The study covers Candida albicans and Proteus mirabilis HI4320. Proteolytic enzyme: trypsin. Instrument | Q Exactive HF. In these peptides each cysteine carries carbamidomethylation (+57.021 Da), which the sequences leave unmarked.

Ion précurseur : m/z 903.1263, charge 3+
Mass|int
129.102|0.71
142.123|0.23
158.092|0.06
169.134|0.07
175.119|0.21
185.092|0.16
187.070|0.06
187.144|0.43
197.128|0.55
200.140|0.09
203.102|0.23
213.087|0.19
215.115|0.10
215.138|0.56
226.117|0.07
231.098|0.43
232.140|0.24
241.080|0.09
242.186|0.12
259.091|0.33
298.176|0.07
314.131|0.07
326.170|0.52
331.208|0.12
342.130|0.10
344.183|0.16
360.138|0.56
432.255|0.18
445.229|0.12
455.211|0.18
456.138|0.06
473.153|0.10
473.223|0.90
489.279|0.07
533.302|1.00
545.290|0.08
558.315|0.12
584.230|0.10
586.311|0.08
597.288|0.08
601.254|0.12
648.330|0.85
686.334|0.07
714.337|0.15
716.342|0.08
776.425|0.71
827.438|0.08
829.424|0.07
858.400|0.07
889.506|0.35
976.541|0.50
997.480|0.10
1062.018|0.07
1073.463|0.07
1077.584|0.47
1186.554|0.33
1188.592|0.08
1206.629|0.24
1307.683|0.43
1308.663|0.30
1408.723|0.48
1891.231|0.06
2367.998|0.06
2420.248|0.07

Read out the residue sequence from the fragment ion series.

Charge 3+ and m/z 903.1263 put the neutral mass of the precursor at 2706.357 Da.

y series (read from the C-terminus; start 19.018, water plus a proton):
y1 175.119: +156.101 = R
y2 232.140: +57.021 = G
y3 331.208: +99.068 = V
y4 432.255: +101.047 = T
y5 533.302: +101.047 = T
y6 648.330: +115.028 = D
y7 776.425: +128.095 = K
y8 889.506: +113.081 = L/I
y9 976.541: +87.035 = S
y10 1077.584: +101.043 = T
y11 1206.629: +129.045 = E
y12 1307.683: +101.054 = T
y13 1408.723: +101.040 = T
From the last y ion to the whole peptide (MH+): 1298.64 = an unresolved gap

b ions: N-terminus first, starting mass one proton (1.007):
b2 215.138: +214.131 = a gap consistent with L/I + T
b3 344.183: +129.045 = E
b4 473.223: +129.040 = E
b5 586.311: +113.088 = L/I
b7 829.424: +243.113 = a gap consistent with D + K, or G + W
b ion 1186.554: +357.130 = an unresolved gap

Between the cleavages of b 1186.554 and y 1408.723, by the precursor mass: 113.09 = L/I

Together the steps give [gap 214.131]EEL[gap 243.113][gap 357.130]LTTETSLKDTTVGR, with each open stretch written as its mass. L = Leu or Ile.

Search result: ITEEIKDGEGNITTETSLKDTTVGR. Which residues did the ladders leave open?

214.131 Da is IT, whose residues add up to 214.132.
243.113 Da is KD, whose residues add up to 243.122.
357.130 Da is GEGN, whose residues add up to 357.128.
Whole peptide: calculated 2706.356 Da, measured 2706.357.

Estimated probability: 99%
Assigned peaks: 158.092 y1-NH3, 175.119 y1, 185.092 int(TT-H2O), 187.070 int(GE), 187.144 a2, 197.128 b2-H2O, 203.102 int(TT), 213.087 int(TE-H2O), 215.115 y2-NH3, 215.138 b2, 231.098 int(TE), 232.140 y2, 241.080 int(EE-H2O), 242.186 int(IK), 259.091 int(EE), 326.170 b3-H2O, 331.208 y3, 342.130 int(TEE-H2O), 344.183 b3, 360.138 int(TEE), 432.255 y4, 445.229 a4, 455.211 b4-H2O, 473.223 b4, 533.302 y5, 558.315 a5, 586.311 b5, 648.330 y6, 776.425 y7, 829.424 b7, 889.506 y8, 976.541 y9, 997.480 y19²⁺, 1077.584 y10, 1186.554 b11, 1206.629 y11, 1307.683 y12, 1408.723 y13